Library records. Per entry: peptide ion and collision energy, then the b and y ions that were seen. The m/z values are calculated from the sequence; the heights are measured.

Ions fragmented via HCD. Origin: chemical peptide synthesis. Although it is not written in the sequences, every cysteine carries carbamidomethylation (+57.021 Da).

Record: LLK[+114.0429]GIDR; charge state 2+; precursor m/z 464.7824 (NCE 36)
175.12	220	y1
227.18	140	b2
290.15	40	y2
351.70	50	y5++
403.23	40	y3
408.24	50	y6++
460.25	639	y4
469.31	80	b3
702.39	999	y5
815.47	420	y6

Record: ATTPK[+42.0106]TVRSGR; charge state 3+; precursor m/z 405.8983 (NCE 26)
173.09	60	b2
338.20	30	y6++
423.25	80	y7++
471.78	999	y8++
522.30	599	y9++
572.83	130	y10++

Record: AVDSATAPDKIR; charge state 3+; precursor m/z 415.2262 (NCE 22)
171.11	110	b2
286.14	20	b3
314.69	20	y5++
400.73	30	y7++
436.25	50	y8++
479.77	110	y9++
537.28	999	y10++
586.82	60	y11++
628.38	70	y5
699.41	30	y6
800.46	20	y7

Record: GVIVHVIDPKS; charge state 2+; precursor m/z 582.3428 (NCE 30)
106.05	40	y1
157.10	30	b2
234.14	110	y2
270.18	170	b3
331.20	999	y3
369.25	40	b4
398.22	30	y7++
446.22	30	y4
447.76	30	y8++
504.30	20	y9++
506.31	190	b5
559.31	30	y5
605.38	260	b6
658.38	50	y6
718.46	80	b7
795.44	110	y7
833.49	589	b8
894.50	60	y8
930.54	20	b9
1007.59	20	y9

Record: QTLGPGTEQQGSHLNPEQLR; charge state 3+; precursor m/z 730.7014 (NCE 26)
175.12	90	y1
230.11	250	b2
343.20	100	b3
400.22	70	b4
503.78	50	y8++
575.80	80	y10++
639.83	50	y11++
642.36	250	y5
655.34	50	b7
703.86	110	y12++
756.40	220	y6
768.38	240	y13++
818.91	140	y14++
847.42	230	y15++
869.48	110	y7
887.92	80	b17++
895.94	999	y16++
924.45	929	y17++
981.00	599	y18++
1031.52	50	y19++

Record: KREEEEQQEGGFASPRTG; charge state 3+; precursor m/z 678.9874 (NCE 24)
285.20	25	b2
368.19	25	y7++
401.19	12	b6++
425.21	12	y9++
430.24	237	y4
465.22	150	b7++
489.74	37	y10++
517.27	337	y5
529.25	387	b8++
543.29	25	b4
553.76	62	y11++
588.31	450	y6
593.77	999	b9++
617.79	50	y12++
622.28	325	b10++
650.79	225	b11++
672.33	62	b5
724.33	387	b12++
735.38	162	y7
759.84	262	b13++
792.40	212	y8
801.37	87	b6
803.36	162	b14++
849.42	587	y9
929.43	125	b7
953.93	25	y17++
978.46	212	y10
1057.49	75	b8
1106.52	62	y11

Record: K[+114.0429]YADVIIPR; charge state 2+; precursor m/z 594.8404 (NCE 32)
175.12	50	y1
272.17	390	y2
385.26	170	y3
406.21	120	b2
477.25	120	b3
498.34	220	y4
592.27	50	b4
597.41	350	y5
691.34	60	b5
712.44	340	y6
783.47	999	y7
804.43	60	b6
917.51	40	b7
946.54	390	y8

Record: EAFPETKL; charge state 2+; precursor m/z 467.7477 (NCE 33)
132.10	60	y1
201.09	370	b2
260.20	290	y2
294.17	769	y5++
361.24	400	y3
367.71	80	y6++
490.29	170	y4
587.34	999	y5
734.41	150	y6

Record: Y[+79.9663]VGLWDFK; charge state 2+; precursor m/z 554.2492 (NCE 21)
147.11	30	y1
294.18	60	y2
343.11	260	b2
400.13	140	b3
409.21	70	y3
513.21	70	b4
595.29	260	y4
699.29	30	b5
708.37	50	y5
765.39	999	y6
814.32	20	b6
864.46	30	y7
961.39	20	b7

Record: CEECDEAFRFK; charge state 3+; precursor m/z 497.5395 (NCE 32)
147.11	220	y1
225.64	20	y3++
290.08	539	b2
294.18	170	y2
299.18	130	y4++
334.70	270	y5++
399.22	190	y6++
419.12	360	b3
450.28	350	y3
456.73	190	y7++
536.75	609	y8++
579.15	100	b4
597.35	949	y4
599.22	20	b9++
601.27	460	y9++
665.79	230	y10++
668.39	999	y5
672.75	20	b10++
694.18	250	b5
797.43	330	y6
823.22	40	b6
912.46	300	y7
1072.49	90	y8